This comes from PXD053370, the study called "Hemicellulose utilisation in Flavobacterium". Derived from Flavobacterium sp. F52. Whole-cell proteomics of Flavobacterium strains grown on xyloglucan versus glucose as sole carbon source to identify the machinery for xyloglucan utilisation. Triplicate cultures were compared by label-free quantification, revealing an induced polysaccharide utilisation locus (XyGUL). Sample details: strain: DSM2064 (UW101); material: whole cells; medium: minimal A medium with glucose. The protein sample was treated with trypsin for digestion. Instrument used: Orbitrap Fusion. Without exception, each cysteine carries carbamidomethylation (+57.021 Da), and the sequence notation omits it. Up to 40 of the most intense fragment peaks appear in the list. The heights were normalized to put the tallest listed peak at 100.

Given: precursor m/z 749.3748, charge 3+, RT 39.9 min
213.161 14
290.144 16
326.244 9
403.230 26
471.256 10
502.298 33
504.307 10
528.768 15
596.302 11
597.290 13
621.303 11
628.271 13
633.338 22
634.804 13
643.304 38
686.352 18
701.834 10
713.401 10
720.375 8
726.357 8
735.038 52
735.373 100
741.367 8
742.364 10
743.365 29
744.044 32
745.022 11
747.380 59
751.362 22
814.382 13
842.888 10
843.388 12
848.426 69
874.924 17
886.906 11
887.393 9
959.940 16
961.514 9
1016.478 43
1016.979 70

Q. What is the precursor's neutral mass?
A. Evaluating 3 × (m/z − 1.00728) gives 2245.103 Da.

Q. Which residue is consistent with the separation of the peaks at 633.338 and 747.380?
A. That is a gap of 114.042, so it matches asparagine (N) (residue mass 114.043).

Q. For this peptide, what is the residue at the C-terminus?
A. Arginine (R).

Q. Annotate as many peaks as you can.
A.
- y2, 290.144
- y3, 403.230
- y4, 502.298
- y5, 633.338
- y6, 747.380
- y7, 848.426
- y8, 961.514
- b6, 713.401
- b8++, 471.256
- b9++, 528.768
- b12++, 643.304
- b12-NH3++, 634.804
- b14-H2O++, 741.367
- precursor-H2O+++, 743.365

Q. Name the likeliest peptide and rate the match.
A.
1) KPLNM(ox)ILDDGGDLTNMVIDR: near certain, 99%

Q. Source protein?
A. Adenosylhomocysteinase (ahcY, A0ABY0L747, Flavobacterium anhuiense), residues 129 to 148.

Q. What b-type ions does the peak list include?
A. b6, b8, b9 and b12.